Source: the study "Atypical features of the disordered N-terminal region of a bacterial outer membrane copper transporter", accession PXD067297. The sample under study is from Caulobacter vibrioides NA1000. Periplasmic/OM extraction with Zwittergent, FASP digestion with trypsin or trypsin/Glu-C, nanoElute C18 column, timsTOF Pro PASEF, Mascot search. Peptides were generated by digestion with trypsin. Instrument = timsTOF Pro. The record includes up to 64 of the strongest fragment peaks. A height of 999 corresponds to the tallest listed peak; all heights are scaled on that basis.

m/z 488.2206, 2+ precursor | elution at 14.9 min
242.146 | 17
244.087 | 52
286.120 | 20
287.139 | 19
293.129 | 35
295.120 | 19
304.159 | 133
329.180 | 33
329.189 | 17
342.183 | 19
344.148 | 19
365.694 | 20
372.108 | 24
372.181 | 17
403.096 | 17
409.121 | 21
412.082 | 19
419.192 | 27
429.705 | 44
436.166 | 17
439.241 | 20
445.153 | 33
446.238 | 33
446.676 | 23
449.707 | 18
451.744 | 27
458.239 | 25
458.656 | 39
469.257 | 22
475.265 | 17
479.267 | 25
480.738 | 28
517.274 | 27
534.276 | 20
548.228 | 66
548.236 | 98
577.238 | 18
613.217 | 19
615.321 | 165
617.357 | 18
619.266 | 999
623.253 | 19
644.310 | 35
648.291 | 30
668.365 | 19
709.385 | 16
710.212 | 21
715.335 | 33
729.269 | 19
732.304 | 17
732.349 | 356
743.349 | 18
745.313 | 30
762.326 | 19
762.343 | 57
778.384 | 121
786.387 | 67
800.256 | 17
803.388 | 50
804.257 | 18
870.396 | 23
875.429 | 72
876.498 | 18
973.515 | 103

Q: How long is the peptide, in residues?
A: 9 residues in total.

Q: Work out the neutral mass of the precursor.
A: It is 974.427 Da, since (m/z − 1.00728) × 2 gives that value.

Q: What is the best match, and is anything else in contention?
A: DGAIAEDER
Confidence: very strong, 99%
Close rivals: none

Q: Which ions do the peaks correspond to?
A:
mz,ion
304.159,y2
419.192,y3
548.228,y4
619.266,y5
732.349,y6
803.388,y7
287.139,y2-17
445.153,int. AEDE

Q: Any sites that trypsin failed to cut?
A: Zero.